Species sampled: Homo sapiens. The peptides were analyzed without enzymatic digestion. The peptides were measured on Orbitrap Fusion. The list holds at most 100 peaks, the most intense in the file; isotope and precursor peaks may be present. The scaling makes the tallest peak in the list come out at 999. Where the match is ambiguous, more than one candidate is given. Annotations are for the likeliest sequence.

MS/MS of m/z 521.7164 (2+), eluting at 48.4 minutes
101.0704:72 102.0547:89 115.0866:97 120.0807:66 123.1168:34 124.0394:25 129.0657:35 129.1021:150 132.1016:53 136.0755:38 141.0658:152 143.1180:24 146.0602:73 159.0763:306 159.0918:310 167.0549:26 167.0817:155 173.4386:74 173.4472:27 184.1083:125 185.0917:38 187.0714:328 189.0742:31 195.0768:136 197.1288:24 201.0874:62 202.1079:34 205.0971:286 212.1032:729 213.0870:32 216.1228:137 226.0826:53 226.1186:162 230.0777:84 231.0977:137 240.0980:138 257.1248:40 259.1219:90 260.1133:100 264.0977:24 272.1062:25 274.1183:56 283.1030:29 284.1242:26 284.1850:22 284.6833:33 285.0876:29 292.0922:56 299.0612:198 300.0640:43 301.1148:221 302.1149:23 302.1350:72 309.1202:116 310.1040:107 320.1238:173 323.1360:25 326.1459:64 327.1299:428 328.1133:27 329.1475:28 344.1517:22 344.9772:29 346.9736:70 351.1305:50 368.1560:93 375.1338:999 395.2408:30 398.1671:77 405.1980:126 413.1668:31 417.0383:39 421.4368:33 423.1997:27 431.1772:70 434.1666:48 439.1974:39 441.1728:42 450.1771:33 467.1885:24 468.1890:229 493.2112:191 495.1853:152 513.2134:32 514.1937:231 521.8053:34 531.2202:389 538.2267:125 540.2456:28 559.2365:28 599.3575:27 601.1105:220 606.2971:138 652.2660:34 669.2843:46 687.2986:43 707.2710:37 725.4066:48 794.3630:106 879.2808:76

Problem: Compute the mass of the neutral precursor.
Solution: 1041.418 Da; that is (m/z − 1.00728) times 2.

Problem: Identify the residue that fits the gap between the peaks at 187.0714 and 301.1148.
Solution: The match is asparagine (N): gap 114.0434, residue mass 114.0429.

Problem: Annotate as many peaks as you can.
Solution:
m/z 205.0971: y1 +W
m/z 320.1238: y2 +D
m/z 434.1666: y3 +N
m/z 531.2202: y4 +P
m/z 187.0714: b2 +GE
m/z 301.1148: b3 +N
m/z 398.1671: b4 +P
m/z 302.1149: y2-H2O
m/z 513.2134: y4-H2O
m/z 514.1937: y4-NH3
m/z 283.1030: b3-H2O
m/z 495.1853: b5-NH3
m/z 159.0763: a2
m/z 326.1459: internal-NPN
m/z 327.1299: internal-PND
m/z 423.1997: internal-NPNP
m/z 441.1728: internal-NPND
m/z 538.2267: internal-PNPND
m/z 102.0547: immonium E
m/z 159.0918: immonium W

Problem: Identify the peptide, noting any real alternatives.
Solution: GENPNPNDW
Conf.: 0.99